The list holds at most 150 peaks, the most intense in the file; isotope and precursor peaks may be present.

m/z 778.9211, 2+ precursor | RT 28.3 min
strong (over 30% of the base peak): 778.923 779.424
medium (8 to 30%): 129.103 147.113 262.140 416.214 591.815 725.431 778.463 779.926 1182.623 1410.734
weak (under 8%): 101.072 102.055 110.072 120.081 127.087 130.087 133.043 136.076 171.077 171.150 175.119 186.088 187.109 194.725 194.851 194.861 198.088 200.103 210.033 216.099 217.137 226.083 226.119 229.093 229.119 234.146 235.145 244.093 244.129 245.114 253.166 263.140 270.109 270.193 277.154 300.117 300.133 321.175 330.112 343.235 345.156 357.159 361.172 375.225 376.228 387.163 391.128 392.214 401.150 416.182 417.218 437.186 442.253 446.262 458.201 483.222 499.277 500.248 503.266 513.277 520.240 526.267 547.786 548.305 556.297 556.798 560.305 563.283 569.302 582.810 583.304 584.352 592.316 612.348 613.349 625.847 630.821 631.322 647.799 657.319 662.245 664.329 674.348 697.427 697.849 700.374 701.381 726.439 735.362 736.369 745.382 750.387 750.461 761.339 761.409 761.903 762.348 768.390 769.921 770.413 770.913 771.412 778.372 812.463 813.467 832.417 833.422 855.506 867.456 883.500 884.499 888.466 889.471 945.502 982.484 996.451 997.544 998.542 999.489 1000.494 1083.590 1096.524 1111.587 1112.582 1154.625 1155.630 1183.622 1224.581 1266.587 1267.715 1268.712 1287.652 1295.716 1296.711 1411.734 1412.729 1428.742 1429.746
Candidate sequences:
1. LRENVLSANNALDK - 90%
Elemental formula: C65H113N21O23
Calculated mass: 1555.8318 Da
Error: -2.7 ppm
Intensity explained: 75%
Protein: Major antigen-like (LOC116302483, A0A6P8IMP2)
Neutral mass: 1555.828 Da
Fragment ions: 102.055 = immonium E | 129.103 = y1-H2O | 130.087 = y1-NH3 | 147.113 = y1 | 186.088 = AN internal | 216.099 = EN-CO internal | 226.083 = EN-H2O internal | 229.093 = NN internal | 229.119 = LD internal | 244.093 = EN internal | 244.129 = y2-H2O | 245.114 = y2-NH3 | 253.166 = b2-NH3 | 262.140 = y2 | 270.193 = b2 | 300.133 = ANN internal | 375.225 = y3 | 376.228 = y3 iso1 | 387.163 = SANN internal | 442.253 = b8++ | 446.262 = y4 | 499.277 = b9++ | 513.277 = b4 | 547.786 = b10-NH3++ | 556.297 = b10++ | 556.798 = b10++ iso1 | 560.305 = y5 | 582.810 = b11-H2O++ | 583.304 = b11-NH3++ | 584.352 = a5 | 591.815 = b11++ | 592.316 = b11++ iso1 | 612.348 = b5 | 613.349 = b5 iso1 | 657.319 = y6-NH3 | 674.348 = y6 | 725.431 = b6 | 726.439 = b6 iso1 | 745.382 = y7 | 769.921 = precursor-H2O++ | 770.413 = precursor-NH3++ | 770.913 = precursor-NH3++ iso1 | 771.412 = precursor-NH3++ iso2 | 778.923 = precursor++ | 779.424 = precursor++ iso1 | 779.926 = precursor++ iso2 | 812.463 = b7 | 813.467 = b7 iso1 | 832.417 = y8 | 833.422 = y8 iso1 | 855.506 = a8 | 883.500 = b8 | 884.499 = b8 iso1 | 945.502 = y9 | 997.544 = b9 | 998.542 = b9 iso1 | 1083.590 = a10 | 1111.587 = b10 | 1112.582 = b10 iso1 | 1154.625 = a11 | 1155.630 = a11 iso1 | 1182.623 = b11 | 1183.622 = b11 iso1 | 1267.715 = a12 | 1268.712 = a12 iso1 | 1287.652 = y12 | 1295.716 = b12 | 1296.711 = b12 iso1 | 1410.734 = b13 | 1411.734 = b13 iso1 | 1412.729 = b13 iso2

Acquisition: The sample is from Actinia fragacea. Recorded for this sample: extract: SDT buffer protein extract, trypsin digest. The digestion used trypsin. Recorded with HCD fragmentation (instrument: Q Exactive HF).